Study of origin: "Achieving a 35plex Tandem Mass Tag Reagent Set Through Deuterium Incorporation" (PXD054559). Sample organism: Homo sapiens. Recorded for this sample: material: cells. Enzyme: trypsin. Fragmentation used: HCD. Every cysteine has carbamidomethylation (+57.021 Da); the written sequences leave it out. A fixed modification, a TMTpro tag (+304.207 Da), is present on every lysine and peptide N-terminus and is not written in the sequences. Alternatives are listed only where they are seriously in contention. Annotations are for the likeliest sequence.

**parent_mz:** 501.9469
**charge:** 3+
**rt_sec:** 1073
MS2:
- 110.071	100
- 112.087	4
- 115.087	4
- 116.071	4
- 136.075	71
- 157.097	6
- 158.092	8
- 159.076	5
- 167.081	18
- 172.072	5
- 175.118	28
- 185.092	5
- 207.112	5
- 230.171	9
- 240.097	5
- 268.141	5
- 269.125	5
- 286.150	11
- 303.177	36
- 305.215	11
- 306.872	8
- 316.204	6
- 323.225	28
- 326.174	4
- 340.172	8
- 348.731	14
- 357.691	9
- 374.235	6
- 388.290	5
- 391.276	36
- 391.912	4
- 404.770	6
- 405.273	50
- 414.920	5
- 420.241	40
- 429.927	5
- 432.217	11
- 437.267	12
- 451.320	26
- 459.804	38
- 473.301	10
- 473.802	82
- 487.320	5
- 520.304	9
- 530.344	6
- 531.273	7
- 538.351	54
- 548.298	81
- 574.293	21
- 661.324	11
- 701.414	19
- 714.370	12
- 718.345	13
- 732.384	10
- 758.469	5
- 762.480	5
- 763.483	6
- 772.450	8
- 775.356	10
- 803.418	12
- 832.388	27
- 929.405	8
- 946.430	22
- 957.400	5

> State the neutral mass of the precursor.
1502.819 Da, where the mass equals 3 times (m/z − 1.00728).

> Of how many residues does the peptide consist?
Number of residues: 8.

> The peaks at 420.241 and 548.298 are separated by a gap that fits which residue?
Here the gap is 128.057, a match for glutamine (Q) with its residue mass of 128.059.

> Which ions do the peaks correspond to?
y1 (451.320); y2 (538.351); y3 (701.414); y4 (772.450); b1 (420.241); b2 (548.298); b4 (732.384); b5 (803.418); b2-NH3 (531.273); b4-H2O (714.370); a2 (520.304); imm(Y) (136.075); whole tag (305.215)

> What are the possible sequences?
DQPSAYSK (99%)

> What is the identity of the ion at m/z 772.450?
The m/z 772.450 peak is y4, meaning the last 4 residues (AYSK), charge 1+.

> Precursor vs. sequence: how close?
The m/z should be 501.9481 in theory, so the error is -2.5 ppm.

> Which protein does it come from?
Elongation factor Ts, mitochondrial (TSFM, P43897), residues 154 to 161.

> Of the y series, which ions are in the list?
y1, y2, y3 and y4.